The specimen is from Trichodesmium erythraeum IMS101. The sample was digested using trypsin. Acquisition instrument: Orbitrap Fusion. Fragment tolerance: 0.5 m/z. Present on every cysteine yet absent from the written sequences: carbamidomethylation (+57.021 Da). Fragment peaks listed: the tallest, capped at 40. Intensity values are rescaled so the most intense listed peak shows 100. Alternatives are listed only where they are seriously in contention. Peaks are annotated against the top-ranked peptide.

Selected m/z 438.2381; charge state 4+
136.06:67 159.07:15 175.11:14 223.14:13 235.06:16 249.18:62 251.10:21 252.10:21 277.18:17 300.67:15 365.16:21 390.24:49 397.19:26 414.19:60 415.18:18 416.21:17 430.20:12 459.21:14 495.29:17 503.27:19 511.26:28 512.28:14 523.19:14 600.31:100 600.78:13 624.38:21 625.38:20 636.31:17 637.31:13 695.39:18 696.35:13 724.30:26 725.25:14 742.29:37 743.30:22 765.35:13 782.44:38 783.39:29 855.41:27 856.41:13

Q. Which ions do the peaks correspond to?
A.
y3 +HLK: 397.19
y5 +LN: 624.38
y6 +A: 695.39
y7 +S: 782.44
b2 +FE: 277.18
b3 +H: 414.19
b7: 742.29
b8 +L: 855.41
b7-18: 724.30
a2: 249.18
y4 or b4: 511.26
b3 13C: 415.18
b7-18 13C: 725.25
b7 13C: 743.30
b8 13C: 856.41

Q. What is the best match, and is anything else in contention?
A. FEHPSSGLISALNHLK [secure, 99%]

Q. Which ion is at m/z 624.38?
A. m/z 624.38 is labelled y5, which refers to the last 5 residues (LNHLK), charge 1+.

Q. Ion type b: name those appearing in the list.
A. b2, b3, b7 and b8.

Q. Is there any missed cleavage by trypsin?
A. Zero.

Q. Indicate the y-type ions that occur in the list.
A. y3, y5, y6 and y7.